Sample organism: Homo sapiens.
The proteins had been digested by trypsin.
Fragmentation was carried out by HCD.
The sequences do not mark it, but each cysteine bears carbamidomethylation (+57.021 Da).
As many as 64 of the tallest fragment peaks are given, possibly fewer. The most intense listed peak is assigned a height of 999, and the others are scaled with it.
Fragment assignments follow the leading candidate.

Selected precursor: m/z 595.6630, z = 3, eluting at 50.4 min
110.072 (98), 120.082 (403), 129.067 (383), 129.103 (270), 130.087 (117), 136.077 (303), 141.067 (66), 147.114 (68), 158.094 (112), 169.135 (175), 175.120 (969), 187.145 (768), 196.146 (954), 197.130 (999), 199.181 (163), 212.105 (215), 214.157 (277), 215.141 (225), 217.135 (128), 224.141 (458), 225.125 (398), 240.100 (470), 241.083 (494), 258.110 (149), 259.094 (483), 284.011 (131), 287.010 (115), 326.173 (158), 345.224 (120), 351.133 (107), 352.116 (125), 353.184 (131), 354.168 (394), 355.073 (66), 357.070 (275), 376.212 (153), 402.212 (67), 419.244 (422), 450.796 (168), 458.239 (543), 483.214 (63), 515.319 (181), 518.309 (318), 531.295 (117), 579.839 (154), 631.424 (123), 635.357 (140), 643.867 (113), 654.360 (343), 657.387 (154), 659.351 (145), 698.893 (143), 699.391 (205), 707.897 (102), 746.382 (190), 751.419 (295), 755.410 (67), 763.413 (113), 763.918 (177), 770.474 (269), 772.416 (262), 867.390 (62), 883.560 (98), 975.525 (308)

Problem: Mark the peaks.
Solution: {"y1": 175.120, "y3": 419.244, "y4": 518.309, "y7^2": 450.796, "y8^2": 515.319, "y9^2": 579.839, "y10^2": 643.867, "y11^2": 707.897, "y12^2": 772.416, "y1-17": 158.094, "y3-17": 402.212, "y5-17": 657.387, "y6-17": 770.474, "y7-17": 883.560, "y10-17^2": 635.357, "y11-18^2": 698.893, "y11-17^2": 699.391, "y12-18^2": 763.413, "y12-17^2": 763.918, "b2-18": 224.141, "b2-17": 225.125, "b3-18": 353.184, "b3-17": 354.168, "b7-18": 867.390, "a2": 214.157, "immonium F": 120.082}

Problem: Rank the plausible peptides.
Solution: QLEQQEEILRVPFR - confident